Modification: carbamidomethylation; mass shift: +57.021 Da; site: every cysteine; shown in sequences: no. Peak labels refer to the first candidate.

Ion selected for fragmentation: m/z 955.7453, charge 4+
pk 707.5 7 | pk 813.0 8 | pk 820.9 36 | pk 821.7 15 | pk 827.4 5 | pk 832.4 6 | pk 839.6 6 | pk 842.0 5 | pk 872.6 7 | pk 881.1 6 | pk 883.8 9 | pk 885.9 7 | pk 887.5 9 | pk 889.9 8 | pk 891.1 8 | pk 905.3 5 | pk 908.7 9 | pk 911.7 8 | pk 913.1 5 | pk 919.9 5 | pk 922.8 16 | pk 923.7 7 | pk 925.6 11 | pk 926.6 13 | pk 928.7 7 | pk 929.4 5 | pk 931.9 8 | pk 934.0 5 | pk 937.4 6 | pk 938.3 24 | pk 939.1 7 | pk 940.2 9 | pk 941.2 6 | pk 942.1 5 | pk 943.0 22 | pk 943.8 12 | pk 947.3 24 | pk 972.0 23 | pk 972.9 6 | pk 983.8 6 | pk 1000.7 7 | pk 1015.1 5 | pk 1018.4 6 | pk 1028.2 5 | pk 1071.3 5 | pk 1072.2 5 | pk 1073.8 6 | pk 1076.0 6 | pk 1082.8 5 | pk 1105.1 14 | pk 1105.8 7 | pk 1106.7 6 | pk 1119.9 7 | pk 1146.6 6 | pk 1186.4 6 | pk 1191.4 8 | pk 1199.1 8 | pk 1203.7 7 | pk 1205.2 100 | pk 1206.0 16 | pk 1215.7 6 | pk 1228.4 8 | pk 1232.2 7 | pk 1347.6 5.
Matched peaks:
  972.0 y17^2+
  1028.2 y18^2+
  883.8 b16^2+
  940.2 b17^2+
Likeliest peptide: AHGNETYVLLNNTSHNIPLGWFNVKDLNVQNLGK (0.90)
PTMs: none
Elemental formula: C171H263N49O51
Theoretical neutral mass: 3818.9493 Da
Mass error: +0.7 ppm
Bond coverage: 2 of 33
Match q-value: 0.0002

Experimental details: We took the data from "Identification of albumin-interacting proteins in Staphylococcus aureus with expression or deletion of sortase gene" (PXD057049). organism=Staphylococcus aureus. Conditions of this sample: genotype: wild type; treatment: albumin bait; extract: albumin pull-down. Peptides were produced with trypsin as the protease. Acquisition: CID on LTQ Orbitrap Elite. Low-resolution MS/MS; allow 0.5 m/z on fragment masses.